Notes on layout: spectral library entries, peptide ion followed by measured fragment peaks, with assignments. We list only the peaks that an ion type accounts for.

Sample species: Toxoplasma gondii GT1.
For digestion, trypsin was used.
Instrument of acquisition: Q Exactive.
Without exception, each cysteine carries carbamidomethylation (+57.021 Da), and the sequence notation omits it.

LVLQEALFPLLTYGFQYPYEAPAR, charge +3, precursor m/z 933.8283
242.149	113	internal LQ
276.133	120	internal FQ
322.141	65	internal TYG
343.209	208	y3
402.205	133	y7^2
414.247	303	y4
442.231	86	internal LQEA
543.285	100	y5
706.357	112	y6
767.462	149	b7
803.401	999	y7
914.526	223	b8
966.466	507	y8
1077.495	114	y9-NH3
1094.522	258	y9
1241.596	133	y10
1298.612	426	y11
1461.658	112	y12
1562.708	100	y13
Confidence: high

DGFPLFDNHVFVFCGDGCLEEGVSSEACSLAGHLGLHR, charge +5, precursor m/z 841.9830
312.176	109	y2
320.123	219	b3
473.240	84	internal PLFD
482.284	284	y4
595.371	168	y5
610.818	109	y11^2
646.336	221	y12^2
710.855	126	y13^2
711.363	130	y13^2 iso1
732.422	112	y6
754.372	384	y14^2
789.450	457	y7
797.891	999	y15^2
838.380	99	prec-H2O^5
847.426	206	y16^2
860.487	273	y8
866.930	85	y17-H2O^2
875.935	699	y17^2
931.442	106	y18-H2O^2
940.452	468	y18^2
973.562	120	y9
995.967	110	y19-H2O^2
1004.969	382	y19^2
1060.598	266	y10
1220.621	116	y11
1388.658	125	b12
1535.719	92	b13
Confidence: high

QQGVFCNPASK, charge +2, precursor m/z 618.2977
101.071	207	a1
120.081	295	immonium F
129.103	647	y1-H2O
130.087	120	y1-NH3
141.103	76	internal PA-CO
147.113	217	y1
169.098	61	internal PA
212.103	103	internal NP
216.135	71	y2-H2O
234.145	253	y2
239.114	139	b2-H2O
240.098	304	b2-NH3
257.124	88	b2
297.120	338	b3-NH3
305.181	83	y3
395.204	104	b4-H2O
396.187	157	b4-NH3
402.236	597	y4
412.194	82	y7^2
516.279	241	y5
542.274	62	b5-H2O
609.290	728	prec-H2O^2
676.307	446	y6
816.349	308	b7-H2O
823.377	999	y7
922.439	110	y8
979.467	478	y9
984.441	74	b9-H2O
Confidence: high

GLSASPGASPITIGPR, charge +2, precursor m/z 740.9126
143.118	76	a2
155.081	30	internal PG
159.076	42	internal SA
171.112	38	b2
175.119	30	y1
226.118	23	internal PGA
228.098	28	internal SAS-H2O
240.135	84	b3-H2O
246.108	54	internal SAS
258.143	52	b3
311.170	80	b4-H2O
313.151	49	internal ASPG
329.190	69	y3
388.219	51	a5
398.204	51	b5-H2O
416.212	58	b5
524.305	26	y11-H2O^2
533.307	221	y11^2
543.321	36	y5
576.823	35	y12^2
753.460	262	y7
840.494	150	y8
911.530	66	y9
968.553	164	y10
1065.604	999	y11
1152.637	174	b13
Confidence: high